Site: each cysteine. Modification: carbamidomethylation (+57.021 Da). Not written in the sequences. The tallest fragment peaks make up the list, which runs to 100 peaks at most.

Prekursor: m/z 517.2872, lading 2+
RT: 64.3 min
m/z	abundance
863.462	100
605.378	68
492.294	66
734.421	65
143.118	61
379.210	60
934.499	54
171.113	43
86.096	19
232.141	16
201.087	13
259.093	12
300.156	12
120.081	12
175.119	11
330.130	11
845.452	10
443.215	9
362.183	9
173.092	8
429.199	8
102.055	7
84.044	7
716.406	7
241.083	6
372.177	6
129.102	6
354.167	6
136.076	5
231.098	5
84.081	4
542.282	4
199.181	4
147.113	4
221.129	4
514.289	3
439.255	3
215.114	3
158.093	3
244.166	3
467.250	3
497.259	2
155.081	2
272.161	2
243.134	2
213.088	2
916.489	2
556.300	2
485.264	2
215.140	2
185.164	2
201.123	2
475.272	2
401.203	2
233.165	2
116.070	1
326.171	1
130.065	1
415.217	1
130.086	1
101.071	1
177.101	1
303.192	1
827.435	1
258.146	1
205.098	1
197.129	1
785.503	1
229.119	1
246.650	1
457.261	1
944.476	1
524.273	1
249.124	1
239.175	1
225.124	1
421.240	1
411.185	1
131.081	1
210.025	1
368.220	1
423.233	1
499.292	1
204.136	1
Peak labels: [(84.044, "imm. E-H2O"), (86.096, "imm. L/I"), (102.055, "imm. E"), (120.081, "imm. F"), (143.118, "a2"), (158.093, "y1-NH3"), (171.113, "b2"), (173.092, "internal AE-CO"), (175.119, "y1"), (177.101, "internal FG-CO"), (201.087, "internal AE"), (205.098, "internal FG"), (215.114, "y2-NH3"), (215.140, "internal EL-CO"), (225.124, "internal EL-H2O"), (231.098, "internal EE-CO"), (232.141, "y2"), (241.083, "internal EE-H2O"), (243.134, "internal EL"), (246.650, "y4²⁺"), (259.093, "internal EE"), (272.161, "a3"), (300.156, "b3"), (303.192, "y5²⁺"), (330.130, "internal AEE"), (354.167, "internal EEL-H2O"), (362.183, "y3-NH3"), (372.177, "internal EEL"), (379.210, "y3"), (401.203, "a4"), (411.185, "b4-H2O"), (423.233, "y7-H2O²⁺"), (429.199, "b4"), (443.215, "internal AEEL"), (475.272, "y4-NH3"), (485.264, "internal EELI"), (492.294, "y4"), (514.289, "a5"), (524.273, "b5-H2O"), (542.282, "b5"), (605.378, "y5"), (716.406, "y6-H2O"), (734.421, "y6"), (845.452, "y7-H2O"), (863.462, "y7"), (916.489, "y8-H2O"), (934.499, "y8")]
Possible peptides:
1. VAEELIFGR: very strong, 99%
Mods: none | Calculated monoisotopic mass: 1032.5604 Da | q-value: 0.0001 | Precursor neutral mass: 1032.560 Da

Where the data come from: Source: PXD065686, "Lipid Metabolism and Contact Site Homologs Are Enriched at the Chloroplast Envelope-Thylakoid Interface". Species: Lathyrus oleraceus. The proteins underwent trypsin digestion. Tandem mass spectra were obtained on Orbitrap Eclipse.